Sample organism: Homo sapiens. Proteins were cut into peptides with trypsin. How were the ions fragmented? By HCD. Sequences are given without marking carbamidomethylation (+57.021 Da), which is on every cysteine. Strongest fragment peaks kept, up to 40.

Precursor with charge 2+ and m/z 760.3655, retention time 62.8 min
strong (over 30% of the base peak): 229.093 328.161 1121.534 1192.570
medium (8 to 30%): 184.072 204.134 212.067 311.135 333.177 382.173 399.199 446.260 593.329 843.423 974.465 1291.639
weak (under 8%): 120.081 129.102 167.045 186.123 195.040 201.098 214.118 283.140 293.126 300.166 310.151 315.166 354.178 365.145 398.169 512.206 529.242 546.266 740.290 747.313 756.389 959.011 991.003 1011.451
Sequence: NNVAFMSYFLQ[Deamidated]GK
Probability: 99%
Mods: deamidation on Q11
Elemental formula: C70H102N16O20S
Share of listed intensity explained: 89%
Taxon: Homo sapiens
Assigned peaks: 204.134 (y2+), 333.177 (y3+), 446.260 (y4+), 593.329 (y5+), 756.389 (y6+), 843.423 (y7+), 974.465 (y8+), 1121.534 (y9+), 1192.570 (y10+), 1291.639 (y11+), 229.093 (b2+), 328.161 (b3+), 399.199 (b4+), 546.266 (b5+), 129.102 (y1-H2O+), 186.123 (y2-H2O+), 315.166 (y3-H2O+), 212.067 (b2-NH3+), 310.151 (b3-H2O+), 311.135 (b3-NH3+), 382.173 (b4-NH3+), 529.242 (b5-NH3+), 747.313 (b7-NH3+), 201.098 (a2+), 300.166 (a3+), 214.118 (internal NV), 398.169 (internal SYF), 120.081 (immonium F)